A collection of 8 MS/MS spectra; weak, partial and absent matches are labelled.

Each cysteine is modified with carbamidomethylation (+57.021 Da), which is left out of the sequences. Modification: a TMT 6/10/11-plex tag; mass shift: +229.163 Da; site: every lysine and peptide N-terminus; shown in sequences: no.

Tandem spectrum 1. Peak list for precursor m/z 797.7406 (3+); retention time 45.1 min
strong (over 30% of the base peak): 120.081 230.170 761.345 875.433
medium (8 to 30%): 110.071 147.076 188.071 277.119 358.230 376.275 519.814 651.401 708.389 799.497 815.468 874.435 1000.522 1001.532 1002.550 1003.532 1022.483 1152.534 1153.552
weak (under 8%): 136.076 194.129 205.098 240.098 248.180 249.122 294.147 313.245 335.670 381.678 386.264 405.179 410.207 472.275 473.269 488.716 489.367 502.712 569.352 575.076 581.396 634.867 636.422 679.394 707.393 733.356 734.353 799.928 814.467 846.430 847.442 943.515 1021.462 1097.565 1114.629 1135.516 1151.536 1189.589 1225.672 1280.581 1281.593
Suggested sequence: QNCELFEQLGEYKFQ, almost certain, 99%
Formula: C102[13C]8H165N23[15N]2O32S
Peaks accounted for: 120.081 [imm. F] | 230.170 [tag ion] | 761.345 [b4+] | 874.435 [b5+] | 1001.532 [y6+ isotope] | 1000.522 [y6+] | 277.119 [y2-NH3+] | 147.076 [y1+] | 651.401 [y3+] | 358.230 [b1+] | 707.393 [GEYK internal] | 136.076 [imm. Y] | 472.275 [b2+] | 733.356 [a4+] | 814.467 [y4+] | 294.147 [y2+] | 846.430 [a5+] | 405.179 [FEQ internal] | 943.515 [y5+]

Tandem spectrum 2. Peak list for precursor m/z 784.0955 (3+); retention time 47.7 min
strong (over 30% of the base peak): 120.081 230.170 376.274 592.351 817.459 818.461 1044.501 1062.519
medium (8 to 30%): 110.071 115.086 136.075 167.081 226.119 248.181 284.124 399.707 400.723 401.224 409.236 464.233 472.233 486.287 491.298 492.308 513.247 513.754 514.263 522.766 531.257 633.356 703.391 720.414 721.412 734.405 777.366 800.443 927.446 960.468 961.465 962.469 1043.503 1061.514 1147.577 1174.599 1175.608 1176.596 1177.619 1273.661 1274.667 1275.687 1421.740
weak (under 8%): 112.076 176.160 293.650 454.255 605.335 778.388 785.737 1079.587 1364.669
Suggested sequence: AQGFTE(-h2o)DTIVFLPQTDK, about even, 40%; AQGFTED(-h2o)TIVFLPQTDK, about even, 40%; AQGFTEDT(-h2o)IVFLPQTDK, less likely, 5%; none of these, less likely, 15%
The site of the modification is ambiguous.
Peaks accounted for, taking the likeliest candidate: 120.081 [imm. F] | 818.461 [y5+ isotope] | 817.459 [y5+] | 376.274 [y1+] | 230.170 [tag ion] | 592.351 [y3+] | 1044.501 [b8-NH3+] | 1061.514 [b8+] | 1175.608 [b9+ isotope] | 1043.503 [b8-H2O+] | 1174.599 [b9+] | 633.356 [b4+] | 226.119 [PQ internal] | 703.391 [y4-NH3+] | 486.287 [b3+] | 491.298 [y2+] | 1273.661 [b10+] | 409.236 [y5++] | 400.723 [y5-NH3++] | 800.443 [y5-NH3+] | 734.405 [b5+] | 720.414 [y4+] | 962.469 [b7+ 2nd isotope] | 961.465 [b7+ isotope] | 960.468 [b7+]

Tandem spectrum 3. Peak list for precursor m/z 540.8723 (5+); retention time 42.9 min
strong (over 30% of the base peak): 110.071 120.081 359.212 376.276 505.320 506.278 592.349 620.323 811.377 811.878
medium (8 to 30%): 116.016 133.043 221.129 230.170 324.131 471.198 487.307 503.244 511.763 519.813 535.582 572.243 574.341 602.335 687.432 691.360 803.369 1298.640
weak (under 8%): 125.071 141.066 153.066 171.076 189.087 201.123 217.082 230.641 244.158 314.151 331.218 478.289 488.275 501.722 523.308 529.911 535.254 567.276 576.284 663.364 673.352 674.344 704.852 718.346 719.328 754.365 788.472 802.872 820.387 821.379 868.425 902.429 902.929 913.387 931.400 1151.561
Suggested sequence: unknown

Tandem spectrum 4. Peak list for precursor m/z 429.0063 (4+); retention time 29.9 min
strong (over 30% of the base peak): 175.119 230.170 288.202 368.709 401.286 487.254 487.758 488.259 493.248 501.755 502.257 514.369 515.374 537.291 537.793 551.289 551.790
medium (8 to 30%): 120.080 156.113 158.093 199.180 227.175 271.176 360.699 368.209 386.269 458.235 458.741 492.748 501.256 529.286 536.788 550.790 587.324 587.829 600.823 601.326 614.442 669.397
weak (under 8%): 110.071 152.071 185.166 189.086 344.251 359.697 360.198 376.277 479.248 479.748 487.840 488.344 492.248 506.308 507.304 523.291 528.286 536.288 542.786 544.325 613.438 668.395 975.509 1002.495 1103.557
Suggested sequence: RHP(ox)DYSVVLLLR, about even, 40%; RH(ox)PDYSVVLLLR, less likely, 5%; none of these, about even, 55%
The site of the modification is ambiguous.
Peaks accounted for, taking the likeliest candidate: 175.119 [y1+] | 401.286 [y3+] | 514.369 [y4+] | 288.202 [y2+] | 230.170 [tag ion] | 501.256 [b6++] | 271.176 [y2-NH3+] | 587.829 [y10-NH3++ isotope] | 386.269 [b1+] | 158.093 [y1-NH3+] | 550.790 [b7++] | 587.324 [y10-NH3++] | 110.071 [imm. H] | 506.308 [b2-NH3+] | 492.248 [b6-H2O++] | 613.438 [y5+]

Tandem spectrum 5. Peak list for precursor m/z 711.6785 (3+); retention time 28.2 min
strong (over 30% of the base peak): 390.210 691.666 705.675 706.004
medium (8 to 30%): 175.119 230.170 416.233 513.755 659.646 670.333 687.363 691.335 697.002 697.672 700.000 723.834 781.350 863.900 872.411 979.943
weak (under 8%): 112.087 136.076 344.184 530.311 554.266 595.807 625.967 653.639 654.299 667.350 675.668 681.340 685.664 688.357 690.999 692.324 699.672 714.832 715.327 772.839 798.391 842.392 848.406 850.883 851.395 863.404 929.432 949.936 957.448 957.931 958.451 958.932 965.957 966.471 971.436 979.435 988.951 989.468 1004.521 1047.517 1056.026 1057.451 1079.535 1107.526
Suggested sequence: no reliable match

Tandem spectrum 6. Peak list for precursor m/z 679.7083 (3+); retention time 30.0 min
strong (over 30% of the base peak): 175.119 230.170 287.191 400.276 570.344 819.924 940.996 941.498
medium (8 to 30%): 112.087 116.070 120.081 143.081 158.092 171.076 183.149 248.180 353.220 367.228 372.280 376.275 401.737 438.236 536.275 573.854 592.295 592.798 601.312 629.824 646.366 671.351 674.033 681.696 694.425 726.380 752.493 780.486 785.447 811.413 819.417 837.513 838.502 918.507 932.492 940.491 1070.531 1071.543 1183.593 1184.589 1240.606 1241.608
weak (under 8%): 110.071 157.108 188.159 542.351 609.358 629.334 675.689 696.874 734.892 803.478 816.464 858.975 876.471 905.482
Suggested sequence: GLP(ox)GPLGP(ox)P(ox)GDRGPIGFR, about even, 40%; none of these, about even, 60%
Peaks accounted for: 570.344 [b4+] | 400.276 [b2+] | 175.119 [y1+] | 230.170 [tag ion] | 287.191 [b1+] | 372.280 [a2+] | 401.737 [y7++] | 646.366 [y6+] | 592.798 [y11-NH3++ isotope] | 1071.543 [y10-NH3+ isotope] | 171.076 [P(ox)G internal] | 819.417 [y16++] | 143.081 [P(ox)G-CO internal] | 1070.531 [y10-NH3+] | 780.486 [b6+] | 592.295 [y11-NH3++] | 1240.606 [y12-NH3+] | 120.081 [imm. F] | 1183.593 [y11-NH3+] | 112.087 [imm. R-NH3] | 438.236 [P(ox)GPLG internal] | 785.447 [y7-NH3+] | 158.092 [y1-NH3+] | 674.033 [parent-NH3+++] | 157.108 [y1-H2O+] | 629.334 [y6-NH3+] | 542.351 [a4+]

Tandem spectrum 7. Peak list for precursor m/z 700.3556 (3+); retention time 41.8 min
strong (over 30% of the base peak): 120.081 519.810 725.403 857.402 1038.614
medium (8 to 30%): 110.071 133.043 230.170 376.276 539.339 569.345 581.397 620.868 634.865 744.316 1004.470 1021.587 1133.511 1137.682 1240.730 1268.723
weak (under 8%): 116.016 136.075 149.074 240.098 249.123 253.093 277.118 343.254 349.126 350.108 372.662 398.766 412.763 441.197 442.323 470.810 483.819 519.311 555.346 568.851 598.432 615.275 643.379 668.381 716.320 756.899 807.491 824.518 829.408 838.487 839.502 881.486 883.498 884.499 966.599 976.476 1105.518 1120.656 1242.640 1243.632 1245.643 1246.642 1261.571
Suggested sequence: QN(-nh3)CELFEQLGEYK, about even, 45%; Q(-nh3)NCELFEQLGEYK, less likely, 30%; none of these, less likely, 25%
The site of the modification is ambiguous.
Peaks accounted for, taking the likeliest candidate: 120.081 [imm. F] | 857.402 [b5+] | 725.403 [y4+] | 744.316 [b4+] | 133.043 [imm. C(cam)] | 539.339 [y2+] | 230.170 [tag ion] | 376.276 [y1+] | 1004.470 [b6+] | 1133.511 [b7+] | 838.487 [y5+] | 668.381 [y3+] | 829.408 [a5+] | 716.320 [a4+] | 615.275 [b3+] | 976.476 [a6+] | 1261.571 [b8+] | 136.075 [imm. Y] | 1105.518 [a7+]

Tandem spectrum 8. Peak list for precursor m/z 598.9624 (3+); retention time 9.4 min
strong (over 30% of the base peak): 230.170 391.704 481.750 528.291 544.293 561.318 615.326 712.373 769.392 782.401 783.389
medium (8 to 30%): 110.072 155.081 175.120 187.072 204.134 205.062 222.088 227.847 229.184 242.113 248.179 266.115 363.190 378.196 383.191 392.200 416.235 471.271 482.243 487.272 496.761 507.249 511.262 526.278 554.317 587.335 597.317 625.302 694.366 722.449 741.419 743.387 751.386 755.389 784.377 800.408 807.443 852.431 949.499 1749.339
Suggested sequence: unidentified

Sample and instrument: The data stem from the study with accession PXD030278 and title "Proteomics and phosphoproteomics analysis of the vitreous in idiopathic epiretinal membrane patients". The material is from Homo sapiens. Experimental condition: material: vitreous humor. The digestion used trypsin. Acquisition details: instrument Orbitrap Exploris 480, fragmentation HCD.